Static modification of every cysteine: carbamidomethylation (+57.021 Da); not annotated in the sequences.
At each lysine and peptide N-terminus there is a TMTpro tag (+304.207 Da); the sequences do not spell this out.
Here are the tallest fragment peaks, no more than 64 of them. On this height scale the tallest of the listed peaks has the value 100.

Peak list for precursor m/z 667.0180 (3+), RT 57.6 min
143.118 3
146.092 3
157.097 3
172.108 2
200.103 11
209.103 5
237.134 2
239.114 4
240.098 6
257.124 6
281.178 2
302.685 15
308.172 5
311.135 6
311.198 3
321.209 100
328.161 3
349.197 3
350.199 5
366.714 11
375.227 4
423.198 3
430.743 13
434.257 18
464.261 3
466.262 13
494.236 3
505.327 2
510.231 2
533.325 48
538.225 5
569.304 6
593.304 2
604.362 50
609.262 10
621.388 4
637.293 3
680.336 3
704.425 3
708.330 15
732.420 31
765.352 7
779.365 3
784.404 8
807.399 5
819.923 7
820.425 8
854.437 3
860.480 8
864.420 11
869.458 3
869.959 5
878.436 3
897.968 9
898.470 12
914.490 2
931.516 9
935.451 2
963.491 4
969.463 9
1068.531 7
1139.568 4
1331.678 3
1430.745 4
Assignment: EVAQQAVDADVHAVGVS
Certainty: secure, 99%
Runners-up: none close
Mods: only the fixed ones
Error: -1.1 ppm
Intensity explained: 52%
Cleavages seen: 14 of 16
From protein: Methylmalonyl-CoA mutase, mitochondrial (Mmut, P16332)
Residues: 654-670
Species: Mus musculus
Peptide ends: one end was not made by the enzyme
Order not shown by the fragments: A9-D10, V16-S17
Identified fragments: 157.097 -> internal VG; 172.108 -> internal AQ-CO; 200.103 -> internal AQ; 209.103 -> internal HA; 237.134 -> internal VH; 257.124 -> internal QQ; 308.172 -> internal VHA; 328.161 -> internal AQQ; 423.198 -> internal ADVH; 434.257 -> b_1+; 505.327 -> a_2+; 533.325 -> b_2+; 569.304 -> y_6+; 604.362 -> b_3+; 704.425 -> a_4+; 732.420 -> b_4+; 784.404 -> b_12++; 819.923 -> b_13++; 820.425 -> b_13++ isotope; 854.437 -> y_9+; 860.480 -> b_5+; 869.458 -> b_14++; 869.959 -> b_14++ isotope; 897.968 -> b_15++; 898.470 -> b_15++ isotope; 914.490 -> b_6-NH3+; 931.516 -> b_6+; 969.463 -> y_10+; 1068.531 -> y_11+; 1139.568 -> y_12+; 1331.678 -> b_10+; 1430.745 -> b_11+

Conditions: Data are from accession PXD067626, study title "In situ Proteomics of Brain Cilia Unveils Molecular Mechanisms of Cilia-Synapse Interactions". The biological source of the sample is Mus musculus. Experimental condition: extract: streptavidin-enriched biotinylated proteins; fraction: fraction 2. The protease here was trypsin. Fragmentation method: HCD.